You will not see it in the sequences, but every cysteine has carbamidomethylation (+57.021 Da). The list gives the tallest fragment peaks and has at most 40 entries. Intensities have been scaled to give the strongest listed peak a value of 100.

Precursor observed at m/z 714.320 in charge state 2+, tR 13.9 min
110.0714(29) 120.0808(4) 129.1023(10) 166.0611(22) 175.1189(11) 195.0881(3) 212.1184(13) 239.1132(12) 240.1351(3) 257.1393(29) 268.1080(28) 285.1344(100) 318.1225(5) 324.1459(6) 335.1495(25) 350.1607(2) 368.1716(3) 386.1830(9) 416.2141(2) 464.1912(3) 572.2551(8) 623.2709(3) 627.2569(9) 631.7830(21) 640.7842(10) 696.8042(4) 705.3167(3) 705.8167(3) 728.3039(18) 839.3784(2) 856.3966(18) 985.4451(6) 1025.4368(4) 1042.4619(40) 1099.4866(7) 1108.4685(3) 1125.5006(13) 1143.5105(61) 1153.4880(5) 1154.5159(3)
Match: FHTGEKTYECR
Posterior probability: 99%
Close rivals: none close
Modifications: only the fixed ones
Share of listed intensity explained: 79%
Cleavages seen: 10 of 10
Measured neutral mass: 1426.625 Da
Residues whose order the peaks leave open: none
Peak labels:
110.0714(29)(imm H) 120.0808(4)(imm F) 129.1023(10)(?) 166.0611(22)(?) 175.1189(11)(y1) 195.0881(3)(?) 212.1184(13)(?) 239.1132(12)(internal HT) 240.1351(3)(?) 257.1393(29)(a2) 268.1080(28)(?) 285.1344(100)(b2) 318.1225(5)(y2-17) 324.1459(6)(?) 335.1495(25)(y2) 350.1607(2)(?) 368.1716(3)(b3-18) 386.1830(9)(b3) 416.2141(2)(internal TGEK) 464.1912(3)(y3) 572.2551(8)(?) 623.2709(3)(?) 627.2569(9)(y4) 631.7830(21)(y10-18^2+) 640.7842(10)(y10^2+) 696.8042(4)(?) 705.3167(3)(parent-18^2+) 705.8167(3)(parent-17^2+) 728.3039(18)(y5) 839.3784(2)(y6-17) 856.3966(18)(y6) 985.4451(6)(y7) 1025.4368(4)(y8-17) 1042.4619(40)(y8) 1099.4866(7)(?) 1108.4685(3)(?) 1125.5006(13)(y9-18) 1143.5105(61)(y9) 1153.4880(5)(?) 1154.5159(3)(?)

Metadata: Conditions of this sample: run type: standard. Fragmentation type: HCD. The peptides are synthetic standards.